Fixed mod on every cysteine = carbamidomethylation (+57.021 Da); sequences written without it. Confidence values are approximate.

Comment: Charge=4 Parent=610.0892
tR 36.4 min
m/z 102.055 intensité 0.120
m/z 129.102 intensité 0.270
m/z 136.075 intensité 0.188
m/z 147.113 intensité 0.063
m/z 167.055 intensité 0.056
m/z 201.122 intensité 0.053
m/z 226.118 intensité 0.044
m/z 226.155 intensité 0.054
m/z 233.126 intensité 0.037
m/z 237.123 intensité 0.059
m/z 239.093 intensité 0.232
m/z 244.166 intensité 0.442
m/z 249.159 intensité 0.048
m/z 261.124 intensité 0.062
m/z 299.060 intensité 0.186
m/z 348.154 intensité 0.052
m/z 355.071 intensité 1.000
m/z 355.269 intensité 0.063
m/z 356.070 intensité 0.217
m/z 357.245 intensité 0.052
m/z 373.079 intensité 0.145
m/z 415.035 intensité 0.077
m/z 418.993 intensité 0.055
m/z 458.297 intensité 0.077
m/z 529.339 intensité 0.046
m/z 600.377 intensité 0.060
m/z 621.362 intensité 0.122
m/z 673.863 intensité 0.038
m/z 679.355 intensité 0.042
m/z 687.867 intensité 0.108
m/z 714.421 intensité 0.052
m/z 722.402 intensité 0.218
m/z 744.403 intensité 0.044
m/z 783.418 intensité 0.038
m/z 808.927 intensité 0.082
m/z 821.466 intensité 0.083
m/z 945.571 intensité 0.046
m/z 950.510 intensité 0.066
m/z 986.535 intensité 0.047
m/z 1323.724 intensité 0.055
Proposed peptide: KLISSANSANKPYIEVTYTIPK, probability 0.99
PTMs: none | Chemical formula: C111H181N27O34 | Theoretical neutral mass: 2436.3264 Da | Error: +0.5 ppm | Intensity explained: 53% | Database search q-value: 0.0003 | Source protein: tRNA nuclease WapA (wapA, Q07833) | Species: Bacillus subtilis | Observed mass: 2436.328 Da
Peaks accounted for: immonium E 102.06 | y1-H2O 129.10 | immonium Y 136.08 | y1 147.11 | int(IS) 201.12 | y2-H2O 226.16 | int(PY-CO) 233.13 | y2 244.17 | int(PY) 261.12 | b3 355.27 | y3 357.25 | y4 458.30 | b5 529.34 | b6 600.38 | y5 621.36 | b13-NH3²⁺ 679.36 | b13²⁺ 687.87 | b7 714.42 | y6 722.40 | b14²⁺ 744.40 | y13²⁺ 783.42 | b15²⁺ 808.93 | y7 821.47 | y8 950.51 | b10 986.54 | y11 1323.72

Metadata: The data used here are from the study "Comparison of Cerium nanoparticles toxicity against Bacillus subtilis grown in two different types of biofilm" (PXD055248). The origin of the sample is Bacillus subtilis. Recorded for this sample: strain: NCIB3610. Proteolysis: trypsin. Acquisition instrument: Q Exactive.